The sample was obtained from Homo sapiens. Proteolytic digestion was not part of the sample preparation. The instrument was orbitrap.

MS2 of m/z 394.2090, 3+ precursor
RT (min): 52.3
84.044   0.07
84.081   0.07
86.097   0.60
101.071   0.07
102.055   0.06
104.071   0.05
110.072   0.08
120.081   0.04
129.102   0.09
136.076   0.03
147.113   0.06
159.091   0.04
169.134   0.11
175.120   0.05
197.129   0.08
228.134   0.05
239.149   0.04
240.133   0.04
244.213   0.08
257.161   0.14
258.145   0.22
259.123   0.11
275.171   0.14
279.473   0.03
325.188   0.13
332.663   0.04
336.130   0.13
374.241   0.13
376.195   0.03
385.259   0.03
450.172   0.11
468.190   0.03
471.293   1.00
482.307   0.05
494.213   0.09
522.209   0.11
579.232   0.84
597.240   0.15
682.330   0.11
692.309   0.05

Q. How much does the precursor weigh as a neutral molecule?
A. Mass (neutral) 1179.605 Da, computed as (m/z − 1.00728) × 3.

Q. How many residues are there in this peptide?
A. Peptide length = 10 residues.

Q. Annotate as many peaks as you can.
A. 147.113 y1 | 275.171 y2 | 374.241 y3 | 471.293 y4 | 597.240 b5 | 129.102 y1-H2O | 257.161 y2-H2O | 258.145 y2-NH3 | 336.130 b3-H2O | 522.209 b4-H2O | 579.232 b5-H2O | 692.309 b6-H2O | 102.055 a1 | 169.134 int(PV-CO) | 197.129 int(PV) | 228.134 int(VQ) | 325.188 int(PVQ) | 84.044 imm(E-H2O) | 84.081 imm(K-NH3) | 86.097 imm(L/I) | 101.071 imm(Q) | 110.072 imm(H) | 159.091 imm(W)

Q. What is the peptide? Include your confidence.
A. ESHWGLPVQK
Match confidence: high
Lower-ranked matches: none found

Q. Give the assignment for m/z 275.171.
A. m/z 275.171 = y2; the last 2 residues (QK), charge 1+.